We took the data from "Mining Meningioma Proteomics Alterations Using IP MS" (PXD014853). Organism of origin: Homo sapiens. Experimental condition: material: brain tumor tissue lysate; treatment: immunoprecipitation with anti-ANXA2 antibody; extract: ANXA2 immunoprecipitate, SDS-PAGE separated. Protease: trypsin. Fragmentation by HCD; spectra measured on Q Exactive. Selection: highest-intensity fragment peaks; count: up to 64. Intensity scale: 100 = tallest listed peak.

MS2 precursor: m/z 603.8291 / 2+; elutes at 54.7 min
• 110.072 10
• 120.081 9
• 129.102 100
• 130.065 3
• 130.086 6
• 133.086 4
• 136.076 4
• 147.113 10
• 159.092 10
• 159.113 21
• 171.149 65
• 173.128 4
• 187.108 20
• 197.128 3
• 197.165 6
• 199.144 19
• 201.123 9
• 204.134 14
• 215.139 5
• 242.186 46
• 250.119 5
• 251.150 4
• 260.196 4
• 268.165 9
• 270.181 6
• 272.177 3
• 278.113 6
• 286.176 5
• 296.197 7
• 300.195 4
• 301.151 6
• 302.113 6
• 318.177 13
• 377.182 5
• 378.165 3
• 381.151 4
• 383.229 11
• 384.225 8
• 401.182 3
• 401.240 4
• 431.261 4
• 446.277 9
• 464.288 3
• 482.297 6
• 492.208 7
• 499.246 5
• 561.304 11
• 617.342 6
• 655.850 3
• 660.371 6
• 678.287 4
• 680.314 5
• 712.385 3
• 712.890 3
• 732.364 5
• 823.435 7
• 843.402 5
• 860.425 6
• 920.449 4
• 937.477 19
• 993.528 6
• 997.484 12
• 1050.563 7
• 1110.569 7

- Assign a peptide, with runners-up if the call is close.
  * [Carbamidomethyl]-VLNYVDWIK | 0.85

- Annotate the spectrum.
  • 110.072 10 none
• 120.081 9 none
• 129.102 100 a1
• 130.065 3 none
• 130.086 6 y1-NH3
• 133.086 4 none
• 136.076 4 imm(Y)
• 147.113 10 y1
• 159.092 10 imm(W)
• 159.113 21 none
• 171.149 65 none
• 173.128 4 none
• 187.108 20 none
• 197.128 3 none
• 197.165 6 none
• 199.144 19 none
• 201.123 9 none
• 204.134 14 none
• 215.139 5 none
• 242.186 46 a2
• 250.119 5 NY-CO internal
• 251.150 4 none
• 260.196 4 y2
• 268.165 9 none
• 270.181 6 b2
• 272.177 3 none
• 278.113 6 NY internal
• 286.176 5 none
• 296.197 7 none
• 300.195 4 none
• 301.151 6 none
• 302.113 6 DW internal
• 318.177 13 none
• 377.182 5 NYV internal
• 378.165 3 YVD internal
• 381.151 4 none
• 383.229 11 none
• 384.225 8 b3
• 401.182 3 VDW internal
• 401.240 4 none
• 431.261 4 none
• 446.277 9 y3
• 464.288 3 none
• 482.297 6 none
• 492.208 7 NYVD internal
• 499.246 5 none
• 561.304 11 y4
• 617.342 6 none
• 655.850 3 none
• 660.371 6 y5
• 678.287 4 none
• 680.314 5 none
• 712.385 3 none
• 712.890 3 none
• 732.364 5 none
• 823.435 7 y6
• 843.402 5 none
• 860.425 6 none
• 920.449 4 y7-NH3
• 937.477 19 y7
• 993.528 6 none
• 997.484 12 none
• 1050.563 7 y8
• 1110.569 7 none